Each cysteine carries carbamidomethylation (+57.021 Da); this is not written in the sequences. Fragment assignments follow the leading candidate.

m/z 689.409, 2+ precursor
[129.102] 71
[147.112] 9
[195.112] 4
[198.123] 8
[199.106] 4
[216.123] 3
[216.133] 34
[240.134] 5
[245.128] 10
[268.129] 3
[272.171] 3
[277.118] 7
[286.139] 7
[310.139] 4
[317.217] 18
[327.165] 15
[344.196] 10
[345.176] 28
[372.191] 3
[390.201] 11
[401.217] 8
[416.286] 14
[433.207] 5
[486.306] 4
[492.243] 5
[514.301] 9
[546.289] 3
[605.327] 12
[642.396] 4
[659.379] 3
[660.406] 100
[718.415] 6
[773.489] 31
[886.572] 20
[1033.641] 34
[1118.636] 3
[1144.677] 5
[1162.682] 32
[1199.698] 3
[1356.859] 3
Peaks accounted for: 147.11: y1, 317.22: y3, 416.29: y4, 660.41: y6, 773.49: y7, 886.57: y8, 1033.64: y9, 1162.68: y10, 216.13: b2, 345.18: b3, 492.24: b4, 605.33: b5, 718.42: b6, 129.10: y1-H2O, 1144.68: y10-H2O, 198.12: b2-H2O, 199.11: b2-NH3, 327.17: b3-H2O, 245.13: internal PF, 277.12: internal EF, 344.20: internal PFV, 372.19: internal EFL-H2O, 390.20: internal EFL, 401.22: internal PFVG, 514.30: internal PFVGL
Assignment: SKEFLIPFVGLK
Match probability: 99%
Elemental formula: C68H108N14O16
Calculated mass: 1376.8068 Da
Intensity explained: 90%
Species: Flavobacterium johnsoniae
Neutral mass: 1376.803 Da

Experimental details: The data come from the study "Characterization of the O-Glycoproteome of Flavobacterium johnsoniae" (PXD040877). Species of origin: Flavobacterium johnsoniae UW101. The sample: strain: UW101; extract: SDS-PAGE gel bands, trypsin digest. Enzyme used for proteolysis: trypsin. Acquisition instrument: Orbitrap Fusion Lumos.